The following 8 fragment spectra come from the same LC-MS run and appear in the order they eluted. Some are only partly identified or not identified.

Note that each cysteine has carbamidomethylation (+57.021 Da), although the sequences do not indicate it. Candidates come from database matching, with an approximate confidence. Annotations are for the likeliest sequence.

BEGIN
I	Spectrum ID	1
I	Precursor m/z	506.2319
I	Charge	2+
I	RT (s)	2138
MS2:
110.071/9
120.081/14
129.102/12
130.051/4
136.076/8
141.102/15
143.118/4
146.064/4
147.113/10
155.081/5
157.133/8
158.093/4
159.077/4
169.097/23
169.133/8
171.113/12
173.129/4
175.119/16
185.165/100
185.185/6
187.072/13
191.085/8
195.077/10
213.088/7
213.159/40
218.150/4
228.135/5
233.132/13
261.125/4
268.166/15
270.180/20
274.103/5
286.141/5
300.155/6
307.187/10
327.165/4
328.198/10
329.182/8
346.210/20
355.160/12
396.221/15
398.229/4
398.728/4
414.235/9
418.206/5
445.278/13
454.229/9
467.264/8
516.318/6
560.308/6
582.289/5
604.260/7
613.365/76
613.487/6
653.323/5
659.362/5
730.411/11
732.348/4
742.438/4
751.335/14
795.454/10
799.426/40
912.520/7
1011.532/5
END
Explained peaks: F immonium (120.081) | y1-NH3 (158.093) | y1 (175.119) | a2 (233.132) | b2 (261.125) | y4 (418.206) | y6 (604.260) | y7 (751.335)
Rank 1: M(+15.99)LFGEGGER (65%)

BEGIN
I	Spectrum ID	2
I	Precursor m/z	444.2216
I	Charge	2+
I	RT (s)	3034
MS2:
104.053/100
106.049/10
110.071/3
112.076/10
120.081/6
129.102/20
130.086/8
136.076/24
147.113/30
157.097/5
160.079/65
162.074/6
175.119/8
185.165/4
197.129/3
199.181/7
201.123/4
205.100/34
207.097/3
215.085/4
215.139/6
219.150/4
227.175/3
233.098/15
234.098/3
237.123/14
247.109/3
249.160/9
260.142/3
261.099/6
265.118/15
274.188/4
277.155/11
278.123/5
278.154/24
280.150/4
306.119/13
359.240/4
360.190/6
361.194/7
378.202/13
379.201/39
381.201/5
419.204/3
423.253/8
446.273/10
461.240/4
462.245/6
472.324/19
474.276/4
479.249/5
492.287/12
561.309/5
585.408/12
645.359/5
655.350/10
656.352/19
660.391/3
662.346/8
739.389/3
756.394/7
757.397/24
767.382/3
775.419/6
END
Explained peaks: M immonium (104.053) | y1-H2O (129.102) | y1-NH3 (130.086) | Y immonium (136.076) | y1 (147.113) | internal LT-H2O (197.129) | a2 (205.100) | b2-H2O (215.085) | internal LT (215.139) | b2 (233.098) | internal TY-CO (237.123) | internal TY-H2O (247.109) | internal YL-CO (249.160) | y2-H2O (260.142) | internal TY (265.118) | internal YL (277.155) | y2 (278.154) | internal TYL-H2O (360.190) | y3-H2O (361.194) | internal TYL (378.202) | y3 (379.201) | y4-H2O (474.276) | internal TYLT (479.249) | y4 (492.287) | y5 (655.350) | y6 (756.394)
Rank 1: MTYLTMK (95%)
Backbone bonds with an ion: 6 of 6
Protein: Phosphate-binding protein PstS (pstS, Q1LLB2)
Organism: Cupriavidus metallidurans
Residues whose order the peaks leave open: none

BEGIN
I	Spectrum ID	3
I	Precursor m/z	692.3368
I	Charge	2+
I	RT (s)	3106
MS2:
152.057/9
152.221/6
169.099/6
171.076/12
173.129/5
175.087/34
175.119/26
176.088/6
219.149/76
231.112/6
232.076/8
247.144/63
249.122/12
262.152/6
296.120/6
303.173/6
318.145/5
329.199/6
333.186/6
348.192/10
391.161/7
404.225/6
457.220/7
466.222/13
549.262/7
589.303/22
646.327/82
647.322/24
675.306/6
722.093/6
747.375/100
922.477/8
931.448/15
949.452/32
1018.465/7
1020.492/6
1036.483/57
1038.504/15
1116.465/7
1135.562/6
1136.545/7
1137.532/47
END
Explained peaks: no ion series assigned
Rank 1: no peptide assigned

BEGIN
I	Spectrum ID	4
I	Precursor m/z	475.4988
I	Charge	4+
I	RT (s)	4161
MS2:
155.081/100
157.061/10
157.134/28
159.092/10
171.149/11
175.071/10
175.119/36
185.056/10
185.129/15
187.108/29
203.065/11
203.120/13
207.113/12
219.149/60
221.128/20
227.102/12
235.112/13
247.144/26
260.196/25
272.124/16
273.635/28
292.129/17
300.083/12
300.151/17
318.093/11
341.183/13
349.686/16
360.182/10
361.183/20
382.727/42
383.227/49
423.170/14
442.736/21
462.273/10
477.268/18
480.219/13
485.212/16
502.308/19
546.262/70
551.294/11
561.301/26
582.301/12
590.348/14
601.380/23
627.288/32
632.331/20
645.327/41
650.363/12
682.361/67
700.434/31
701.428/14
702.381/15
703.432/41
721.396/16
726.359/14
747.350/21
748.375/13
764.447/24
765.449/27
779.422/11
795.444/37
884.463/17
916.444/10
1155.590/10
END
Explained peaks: no ion series assigned
Rank 1: not identified

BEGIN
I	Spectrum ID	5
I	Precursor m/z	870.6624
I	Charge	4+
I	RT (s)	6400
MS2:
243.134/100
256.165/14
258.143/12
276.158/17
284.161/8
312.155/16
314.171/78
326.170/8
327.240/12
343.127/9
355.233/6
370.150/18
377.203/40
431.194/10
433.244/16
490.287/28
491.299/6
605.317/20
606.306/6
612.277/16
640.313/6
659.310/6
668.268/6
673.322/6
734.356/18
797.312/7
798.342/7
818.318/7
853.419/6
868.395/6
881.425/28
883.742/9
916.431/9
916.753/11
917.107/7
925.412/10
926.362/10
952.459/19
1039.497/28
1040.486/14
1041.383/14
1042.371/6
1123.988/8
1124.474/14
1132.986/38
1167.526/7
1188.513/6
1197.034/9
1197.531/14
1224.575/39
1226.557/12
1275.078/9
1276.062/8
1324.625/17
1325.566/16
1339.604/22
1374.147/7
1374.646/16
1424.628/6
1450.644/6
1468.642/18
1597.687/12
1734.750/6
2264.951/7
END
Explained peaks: no ion series assigned
Rank 1: no confident match

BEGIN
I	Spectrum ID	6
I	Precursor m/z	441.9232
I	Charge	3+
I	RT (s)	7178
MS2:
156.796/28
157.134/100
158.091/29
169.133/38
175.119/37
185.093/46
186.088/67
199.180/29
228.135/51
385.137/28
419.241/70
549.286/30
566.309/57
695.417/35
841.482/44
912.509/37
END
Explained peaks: a2 (157.134) | y1-NH3 (158.091) | y1 (175.119) | internal NA (186.088) | internal LN (228.135) | y3 (419.241) | y4-NH3 (549.286) | y4 (566.309) | y7 (912.509)
Rank 1: ALLNAFKFPFR (95%)
Backbone bonds with an ion: 4 of 10
Protein: Large ribosomal subunit protein uL5 (rplE, Q1LI49)
Organism: Cupriavidus metallidurans
Residues whose order the peaks leave open: A1-N4, A5-K7, P9-F10

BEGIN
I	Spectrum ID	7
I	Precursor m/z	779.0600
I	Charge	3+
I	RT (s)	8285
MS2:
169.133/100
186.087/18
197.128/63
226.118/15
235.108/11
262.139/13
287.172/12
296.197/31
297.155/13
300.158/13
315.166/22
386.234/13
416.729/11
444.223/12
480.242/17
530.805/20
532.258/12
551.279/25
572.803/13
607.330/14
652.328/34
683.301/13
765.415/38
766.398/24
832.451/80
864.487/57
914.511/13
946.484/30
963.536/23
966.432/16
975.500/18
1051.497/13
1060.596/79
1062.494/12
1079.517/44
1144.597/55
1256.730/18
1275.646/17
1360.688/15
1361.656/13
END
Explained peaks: a4 (287.172) | b4-H2O (297.155) | internal ALD (300.158) | b4 (315.166) | y6++ (416.729) | y9++ (572.803) | y4 (607.330) | y6 (832.451) | y7 (946.484) | b10 (975.500) | y9 (1144.597) | y11 (1360.688)
Rank 1: GGSLVYALDVTDPTNPQFVWR (90%)
Backbone bonds with an ion: 6 of 20
Protein: PilY1, Type IV fimbrial biogenesis protein (Signal peptide) (pilY1, Q1LBC8)
Organism: Cupriavidus metallidurans
Residues whose order the peaks leave open: G1-L4, V5-V10, T11-D12, P13-T14, P16-Q17, F18-R21

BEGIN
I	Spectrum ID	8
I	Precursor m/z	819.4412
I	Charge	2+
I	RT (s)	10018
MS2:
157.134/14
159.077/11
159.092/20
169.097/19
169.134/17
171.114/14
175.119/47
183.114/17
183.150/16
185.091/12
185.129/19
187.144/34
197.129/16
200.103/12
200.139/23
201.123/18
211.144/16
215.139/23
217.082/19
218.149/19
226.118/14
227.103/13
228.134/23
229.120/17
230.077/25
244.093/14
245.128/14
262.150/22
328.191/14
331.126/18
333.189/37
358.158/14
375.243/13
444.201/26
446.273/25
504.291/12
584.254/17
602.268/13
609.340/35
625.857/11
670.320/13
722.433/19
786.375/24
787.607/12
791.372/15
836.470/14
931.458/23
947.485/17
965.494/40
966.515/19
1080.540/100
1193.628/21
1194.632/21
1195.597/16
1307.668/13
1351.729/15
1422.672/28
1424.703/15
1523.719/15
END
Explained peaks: no ion series assigned
Rank 1: not identified

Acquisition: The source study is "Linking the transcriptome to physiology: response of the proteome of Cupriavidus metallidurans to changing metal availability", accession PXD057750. Species sampled: Cupriavidus metallidurans CH34. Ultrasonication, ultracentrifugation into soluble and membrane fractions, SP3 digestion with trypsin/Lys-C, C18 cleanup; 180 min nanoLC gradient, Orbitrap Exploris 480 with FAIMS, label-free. Conditions of this sample: medium: Tris-buffered mineral salt medium with sodium gluconate. The sample was digested using trypsin. The spectra come from Orbitrap Exploris 480, and fragmentation was by HCD.